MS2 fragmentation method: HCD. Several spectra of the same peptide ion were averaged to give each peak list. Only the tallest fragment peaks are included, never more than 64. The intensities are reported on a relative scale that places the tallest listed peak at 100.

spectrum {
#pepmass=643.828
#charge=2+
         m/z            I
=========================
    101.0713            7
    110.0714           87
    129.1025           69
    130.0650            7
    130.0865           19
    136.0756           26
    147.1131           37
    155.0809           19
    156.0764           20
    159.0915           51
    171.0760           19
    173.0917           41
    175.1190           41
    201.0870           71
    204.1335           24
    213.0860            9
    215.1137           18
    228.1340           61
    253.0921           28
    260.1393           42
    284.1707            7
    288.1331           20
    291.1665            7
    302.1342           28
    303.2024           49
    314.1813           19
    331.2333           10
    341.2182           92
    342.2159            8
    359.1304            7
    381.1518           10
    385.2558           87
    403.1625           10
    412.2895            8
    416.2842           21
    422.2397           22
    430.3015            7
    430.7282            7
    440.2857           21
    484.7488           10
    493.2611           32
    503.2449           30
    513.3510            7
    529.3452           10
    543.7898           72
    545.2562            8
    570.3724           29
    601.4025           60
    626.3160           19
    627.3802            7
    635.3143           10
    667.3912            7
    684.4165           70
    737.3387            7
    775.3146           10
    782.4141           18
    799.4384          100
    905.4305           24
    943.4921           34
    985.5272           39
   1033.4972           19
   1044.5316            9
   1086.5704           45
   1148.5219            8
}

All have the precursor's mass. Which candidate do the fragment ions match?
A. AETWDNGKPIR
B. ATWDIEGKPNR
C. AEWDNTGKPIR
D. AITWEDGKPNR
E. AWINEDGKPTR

Final answer: A, AETWDNGKPIR.

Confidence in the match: very high, 99%
Annotated peaks: y1 175.1190; y3 385.2558; y4 513.3510; y5 570.3724; y6 684.4165; y7 799.4384; y8 985.5272; y8++ 493.2611; y9 1086.5704; y9++ 543.7898; b2 201.0870; b3 302.1342; y6-NH3 667.3912; y7-NH3 782.4141; y8-NH3++ 484.7488; a2 173.0917; precursor-NH3++ 635.3143; int. TW-CO 260.1393; int. TW 288.1331; int. TWD 403.1625; W immonium 159.0915